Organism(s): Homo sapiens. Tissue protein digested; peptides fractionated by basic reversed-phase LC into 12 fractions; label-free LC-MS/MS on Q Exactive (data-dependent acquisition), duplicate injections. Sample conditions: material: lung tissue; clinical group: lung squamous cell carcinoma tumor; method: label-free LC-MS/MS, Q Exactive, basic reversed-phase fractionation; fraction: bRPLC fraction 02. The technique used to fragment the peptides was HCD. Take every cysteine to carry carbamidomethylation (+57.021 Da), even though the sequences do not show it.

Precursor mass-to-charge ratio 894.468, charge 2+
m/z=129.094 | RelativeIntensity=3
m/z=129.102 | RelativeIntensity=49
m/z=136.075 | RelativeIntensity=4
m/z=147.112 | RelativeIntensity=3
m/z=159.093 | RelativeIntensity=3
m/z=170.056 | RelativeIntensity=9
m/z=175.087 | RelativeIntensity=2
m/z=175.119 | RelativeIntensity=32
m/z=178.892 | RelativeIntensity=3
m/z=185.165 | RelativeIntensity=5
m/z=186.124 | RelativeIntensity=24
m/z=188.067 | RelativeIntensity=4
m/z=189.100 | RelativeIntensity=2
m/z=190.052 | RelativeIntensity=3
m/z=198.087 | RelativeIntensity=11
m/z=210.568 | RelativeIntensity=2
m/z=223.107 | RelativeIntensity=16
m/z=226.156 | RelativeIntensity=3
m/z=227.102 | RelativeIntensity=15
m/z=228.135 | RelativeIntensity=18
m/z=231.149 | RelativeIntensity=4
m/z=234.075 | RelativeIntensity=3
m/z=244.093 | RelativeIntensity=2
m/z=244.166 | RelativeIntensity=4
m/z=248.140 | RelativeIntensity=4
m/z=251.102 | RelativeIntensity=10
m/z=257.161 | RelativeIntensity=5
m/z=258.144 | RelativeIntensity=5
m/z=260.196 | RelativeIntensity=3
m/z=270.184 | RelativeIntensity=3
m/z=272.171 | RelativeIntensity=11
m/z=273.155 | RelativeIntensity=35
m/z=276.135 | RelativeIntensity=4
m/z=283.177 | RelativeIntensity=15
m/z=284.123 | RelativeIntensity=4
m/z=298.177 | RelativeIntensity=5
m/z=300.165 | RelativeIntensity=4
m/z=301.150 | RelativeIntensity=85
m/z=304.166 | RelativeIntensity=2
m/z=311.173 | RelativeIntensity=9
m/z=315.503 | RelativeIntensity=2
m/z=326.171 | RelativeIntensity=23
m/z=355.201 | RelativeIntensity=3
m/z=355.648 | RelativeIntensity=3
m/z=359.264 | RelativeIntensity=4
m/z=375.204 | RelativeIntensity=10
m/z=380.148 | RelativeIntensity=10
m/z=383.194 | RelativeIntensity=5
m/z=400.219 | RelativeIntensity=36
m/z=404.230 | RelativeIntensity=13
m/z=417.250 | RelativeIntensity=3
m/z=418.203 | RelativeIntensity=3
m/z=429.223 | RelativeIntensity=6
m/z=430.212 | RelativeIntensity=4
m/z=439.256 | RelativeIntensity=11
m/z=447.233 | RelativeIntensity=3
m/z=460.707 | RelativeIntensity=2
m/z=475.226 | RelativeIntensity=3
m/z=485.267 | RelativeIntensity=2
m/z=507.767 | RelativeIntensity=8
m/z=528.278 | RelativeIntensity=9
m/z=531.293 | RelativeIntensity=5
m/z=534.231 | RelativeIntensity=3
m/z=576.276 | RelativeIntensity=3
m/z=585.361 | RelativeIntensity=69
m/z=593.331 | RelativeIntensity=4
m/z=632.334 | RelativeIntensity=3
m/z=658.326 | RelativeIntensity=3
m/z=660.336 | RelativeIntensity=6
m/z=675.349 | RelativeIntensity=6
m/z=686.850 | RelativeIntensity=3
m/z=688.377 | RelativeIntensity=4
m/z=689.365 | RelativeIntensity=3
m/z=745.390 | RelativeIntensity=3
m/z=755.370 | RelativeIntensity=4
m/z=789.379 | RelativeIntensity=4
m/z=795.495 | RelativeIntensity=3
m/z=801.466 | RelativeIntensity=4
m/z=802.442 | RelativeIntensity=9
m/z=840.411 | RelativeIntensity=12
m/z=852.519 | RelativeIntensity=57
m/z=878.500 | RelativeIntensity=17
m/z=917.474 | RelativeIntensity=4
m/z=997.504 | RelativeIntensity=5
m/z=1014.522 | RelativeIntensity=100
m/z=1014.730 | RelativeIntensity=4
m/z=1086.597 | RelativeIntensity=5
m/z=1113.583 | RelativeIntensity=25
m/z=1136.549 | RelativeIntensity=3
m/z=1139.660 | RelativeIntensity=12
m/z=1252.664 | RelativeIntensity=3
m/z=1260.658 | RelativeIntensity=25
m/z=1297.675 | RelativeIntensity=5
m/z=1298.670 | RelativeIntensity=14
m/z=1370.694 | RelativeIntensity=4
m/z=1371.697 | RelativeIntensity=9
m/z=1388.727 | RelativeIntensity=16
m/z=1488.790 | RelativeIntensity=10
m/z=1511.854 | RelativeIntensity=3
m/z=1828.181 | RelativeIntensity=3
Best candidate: [Carbamyl]-SGLVQFVPKEELQDR [99%]
Monoisotopic mass: 1786.9214 Da
Order taken from the database: S1-G2, Q13-D14
Fragment annotation: y8 = 1014.522, b3 = 301.150, b4 = 400.219, a3 = 273.155, y1 = 175.119, y10 = 1260.658, y9 = 1113.583, int(VQ) = 228.135, y11 = 1388.727, int(VQF) = 375.204, y11-NH3 = 1371.697, b2-H2O = 170.056, b5 = 528.278, y8(2+) = 507.767, y5 = 660.336, b6 = 675.349, int(KE) = 258.144, y4 = 531.293, y8-NH3 = 997.504, y7 = 917.474, y6 = 789.379, int(QF-CO) = 248.140, int(QF) = 276.135, y11-H2O = 1370.694, b2 = 188.067, y3 = 418.203, int(GLV) = 270.184, int(PKE) = 355.201, b6-NH3 = 658.326, int(PK) = 226.156, int(QD) = 244.093